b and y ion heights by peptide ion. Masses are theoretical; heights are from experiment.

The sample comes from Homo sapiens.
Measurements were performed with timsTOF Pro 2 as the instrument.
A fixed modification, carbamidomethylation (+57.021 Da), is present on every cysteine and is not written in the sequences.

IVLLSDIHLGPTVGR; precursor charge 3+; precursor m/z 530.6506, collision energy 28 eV
* m=326.244;h=488 b3
* m=418.741;h=880 y8^2+
* m=475.283;h=704 y9^2+
* m=529.309;h=600 y5
* m=532.796;h=688 y10^2+
* m=576.312;h=1000 y11^2+
* m=586.331;h=672 y6
* m=632.854;h=712 y12^2+
* m=689.396;h=736 y13^2+
* m=699.415;h=800 y7
* m=738.930;h=600 y14^2+
* m=836.474;h=504 y8
* m=891.530;h=248 b8
* m=949.558;h=592 y9
* m=1064.585;h=472 y10
* m=1151.617;h=304 y11

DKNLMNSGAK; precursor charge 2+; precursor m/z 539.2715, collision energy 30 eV
* m=362.203;h=604 y4
* m=476.246;h=957 y5
* m=602.297;h=374 b5
* m=607.287;h=475 y6
* m=716.340;h=475 b6
* m=720.371;h=1000 y7
* m=834.414;h=432 y8

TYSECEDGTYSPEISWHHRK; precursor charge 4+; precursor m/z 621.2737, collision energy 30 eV
* m=303.214;h=355 y2
* m=352.150;h=542 b3
* m=440.273;h=89 y3
* m=481.193;h=112 b4
* m=482.267;h=486 y7^2+
* m=546.789;h=467 y8^2+
* m=577.332;h=159 y4
* m=595.315;h=1000 y9^2+
* m=638.831;h=762 y10^2+
* m=641.224;h=248 b5
* m=720.363;h=435 y11^2+
* m=763.411;h=159 y5
* m=770.886;h=421 y12^2+
* m=799.397;h=430 y13^2+
* m=850.443;h=238 y6
* m=856.911;h=416 y14^2+
* m=885.293;h=294 b7
* m=921.432;h=308 y15^2+
* m=942.315;h=135 b8
* m=963.527;h=402 y7
* m=1001.447;h=332 y16^2+
* m=1043.362;h=243 b9
* m=1092.570;h=201 y8
* m=1189.623;h=243 y9
* m=1276.655;h=210 y10

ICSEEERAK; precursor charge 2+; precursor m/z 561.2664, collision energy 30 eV
* m=274.122;h=71 b2
* m=361.154;h=152 b3
* m=374.251;h=50 y3
* m=490.197;h=19 b4
* m=503.294;h=53 y4
* m=632.336;h=80 y5
* m=761.379;h=104 y6
* m=848.411;h=1000 y7
* m=904.383;h=64 b7
* m=1008.441;h=281 y8

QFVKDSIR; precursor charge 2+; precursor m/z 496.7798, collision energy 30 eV
* m=276.134;h=308 b2
* m=375.203;h=97 b3
* m=375.235;h=471 y3
* m=490.262;h=542 y4
* m=618.325;h=330 b5
* m=618.357;h=1000 y5
* m=717.425;h=533 y6
* m=864.494;h=701 y7

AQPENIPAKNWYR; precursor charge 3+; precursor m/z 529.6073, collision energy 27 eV
* m=467.748;h=599 y7^2+
* m=524.262;h=321 y3
* m=532.280;h=198 b10^2+
* m=638.305;h=219 y4
* m=645.833;h=241 y10^2+
* m=694.359;h=749 y11^2+
* m=750.378;h=476 b7
* m=766.399;h=278 y5
* m=837.437;h=230 y6
* m=934.489;h=1000 y7
* m=1047.573;h=332 y8
* m=1161.616;h=332 y9

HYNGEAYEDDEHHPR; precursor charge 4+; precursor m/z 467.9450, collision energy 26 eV
* m=272.172;h=369 y2
* m=273.648;h=212 y4^2+
* m=301.122;h=161 b5^2+
* m=301.130;h=35 b2
* m=395.683;h=490 y6^2+
* m=409.231;h=239 y3
* m=415.172;h=486 b3
* m=453.197;h=341 y7^2+
* m=472.194;h=608 b4
* m=517.718;h=224 y8^2+
* m=546.290;h=780 y4
* m=599.250;h=494 y9^2+
* m=601.237;h=1000 b5
* m=634.768;h=318 y10^2+
* m=672.274;h=329 b6
* m=675.332;h=145 y5
* m=790.359;h=521 y6
* m=905.386;h=267 y7
* m=1034.429;h=749 y8

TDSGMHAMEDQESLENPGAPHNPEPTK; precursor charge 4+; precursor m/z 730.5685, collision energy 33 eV
* m=460.235;h=397 y8^2+
* m=495.754;h=778 y9^2+
* m=571.309;h=580 y5
* m=572.791;h=1000 y11^2+
* m=602.224;h=802 b11^2+
* m=629.235;h=437 b6
* m=629.812;h=659 y12^2+
* m=666.745;h=730 b12^2+
* m=694.334;h=746 y13^2+
* m=700.272;h=627 b7
* m=710.261;h=619 b13^2+
* m=794.392;h=690 y15^2+
* m=822.410;h=516 y7
* m=858.913;h=722 y16^2+
* m=919.463;h=532 y8
* m=960.355;h=381 b9
* m=990.500;h=397 y9
* m=1047.522;h=246 y10
* m=1075.382;h=357 b10
* m=1144.575;h=413 y11
* m=1203.441;h=389 b11
* m=1214.545;h=444 y22^2+
* m=1332.483;h=325 b12
* m=1419.515;h=294 b13

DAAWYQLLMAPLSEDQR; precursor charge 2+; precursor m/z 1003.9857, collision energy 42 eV
* m=258.108;h=965 b3
* m=303.178;h=513 y2
* m=444.188;h=557 b4
* m=547.247;h=1000 y4
* m=607.251;h=826 b5
* m=634.279;h=591 y5
* m=735.310;h=635 b6
* m=747.363;h=191 y6
* m=844.416;h=756 y7
* m=848.394;h=817 b7
* m=915.453;h=904 y8
* m=961.478;h=783 b8
* m=1046.494;h=600 y9
* m=1092.518;h=296 b9
* m=1159.578;h=461 y10
* m=1163.555;h=322 b10
* m=1272.662;h=496 y11
* m=1400.720;h=339 y12
* m=1563.784;h=391 y13

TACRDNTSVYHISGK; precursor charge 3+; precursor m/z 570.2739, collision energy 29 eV
* m=204.134;h=110 y2
* m=271.158;h=266 y5^2+
* m=291.166;h=300 y3
* m=352.690;h=403 y6^2+
* m=359.650;h=346 b6^2+
* m=404.250;h=787 y4
* m=445.740;h=182 y8^2+
* m=541.309;h=1000 y5
* m=604.251;h=407 b5
* m=688.849;h=262 y12^2+
* m=704.373;h=696 y6
* m=718.294;h=331 b6
* m=753.344;h=361 b13^2+
* m=768.865;h=270 y13^2+
* m=803.441;h=194 y7
* m=804.383;h=335 y14^2+
* m=819.341;h=133 b7
* m=890.473;h=289 y8
* m=906.373;h=369 b8
* m=991.521;h=106 y9
* m=1005.442;h=316 b9
* m=1168.505;h=312 b10

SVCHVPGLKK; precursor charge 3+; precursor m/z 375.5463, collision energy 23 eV
* m=271.687;h=886 y5^2+
* m=275.208;h=471 y2
* m=347.138;h=1000 b3
* m=369.174;h=398 b7^2+
* m=389.750;h=870 y7^2+
* m=445.313;h=846 y4
* m=469.766;h=764 y8^2+
* m=484.197;h=390 b4
* m=542.366;h=618 y5
* m=583.266;h=447 b5
* m=641.434;h=585 y6
* m=778.493;h=203 y7
* m=938.524;h=537 y8

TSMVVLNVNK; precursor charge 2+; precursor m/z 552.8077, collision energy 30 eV
* m=261.156;h=191 y2
* m=320.127;h=155 b3
* m=360.224;h=175 y3
* m=419.196;h=110 b4
* m=474.267;h=342 y4
* m=587.351;h=1000 y5
* m=686.420;h=530 y6
* m=785.488;h=434 y7
* m=844.460;h=99 b8
* m=916.528;h=130 y8
* m=1003.560;h=76 y9

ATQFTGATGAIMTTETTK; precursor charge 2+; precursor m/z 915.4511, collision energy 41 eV
* m=448.219;h=395 b4
* m=549.267;h=439 b5
* m=579.298;h=121 y5
* m=606.288;h=299 b6
* m=677.325;h=223 b7
* m=680.346;h=134 y6
* m=778.373;h=490 b8
* m=811.387;h=542 y7
* m=924.471;h=318 y8
* m=995.508;h=191 y9
* m=1052.529;h=1000 y10
* m=1153.577;h=274 y11
* m=1224.614;h=140 y12
* m=1281.635;h=363 y13
* m=1529.752;h=287 y15